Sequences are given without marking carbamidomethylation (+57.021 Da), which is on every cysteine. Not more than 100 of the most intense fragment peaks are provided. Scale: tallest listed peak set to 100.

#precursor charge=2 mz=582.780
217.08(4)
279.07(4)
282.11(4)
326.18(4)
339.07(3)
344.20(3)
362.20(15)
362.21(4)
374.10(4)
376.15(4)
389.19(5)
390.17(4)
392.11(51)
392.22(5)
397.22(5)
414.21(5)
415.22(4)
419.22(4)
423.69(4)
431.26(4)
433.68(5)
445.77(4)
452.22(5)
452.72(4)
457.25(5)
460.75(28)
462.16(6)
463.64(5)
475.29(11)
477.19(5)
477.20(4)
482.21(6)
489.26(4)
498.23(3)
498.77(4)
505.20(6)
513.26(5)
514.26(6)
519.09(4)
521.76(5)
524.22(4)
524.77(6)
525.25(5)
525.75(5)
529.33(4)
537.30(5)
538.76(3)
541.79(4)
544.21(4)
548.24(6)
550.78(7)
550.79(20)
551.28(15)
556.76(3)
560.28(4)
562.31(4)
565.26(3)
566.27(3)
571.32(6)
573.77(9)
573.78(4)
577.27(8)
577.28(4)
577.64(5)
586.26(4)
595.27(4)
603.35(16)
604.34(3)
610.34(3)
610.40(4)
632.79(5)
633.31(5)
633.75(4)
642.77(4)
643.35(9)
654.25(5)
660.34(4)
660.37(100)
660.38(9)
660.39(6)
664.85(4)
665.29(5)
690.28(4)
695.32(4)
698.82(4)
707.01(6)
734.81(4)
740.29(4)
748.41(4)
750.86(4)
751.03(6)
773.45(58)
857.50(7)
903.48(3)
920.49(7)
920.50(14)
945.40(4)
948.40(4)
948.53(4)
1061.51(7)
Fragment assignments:
362.20,y3
475.29,y4
603.35,y5
660.37,y6
773.45,y7
920.49,y8
460.75,y8²⁺
392.11,b3
505.20,b4
690.28,b6
344.20,y3-H2O
374.10,b3-H2O
544.21,b5-H2O
217.08,a2
477.20,a4
550.78,precursor-CH4SO²⁺
573.78,precursor-H2O²⁺
390.17,EM(ox)I internal
Putative peptide: DEM(ox)IGQLNTK 99%
Modified residues: oxidation on M3 | Calculated monoisotopic mass: 1163.5492 Da | Share of listed intensity explained: 44% | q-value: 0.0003 | Source protein: Chromosome partition protein Smc (NEF87_004941, A0ABY6HYP9) | Position in protein: 252-261

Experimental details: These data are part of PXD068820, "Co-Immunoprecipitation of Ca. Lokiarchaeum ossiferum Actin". The material is from Candidatus Lokiarchaeum ossiferum. Mild formaldehyde crosslinking, detergent lysis, anti-Lokiactin or IgG magnetic-bead IP; on-bead LysC/trypsin digestion, C18 StageTips; nanoLC (Aurora C18, 60 min gradient) on timsTOF HT in DDA-PASEF mode; FragPipe label-free quantification. Conditions of this sample: material: formaldehyde-crosslinked cell lysate; treatment: anti-Lokiactin antibody pull-down; extract: immunoprecipitation, on-bead digest. Cleaved with trypsin. The instrument in this experiment was timsTOF HT.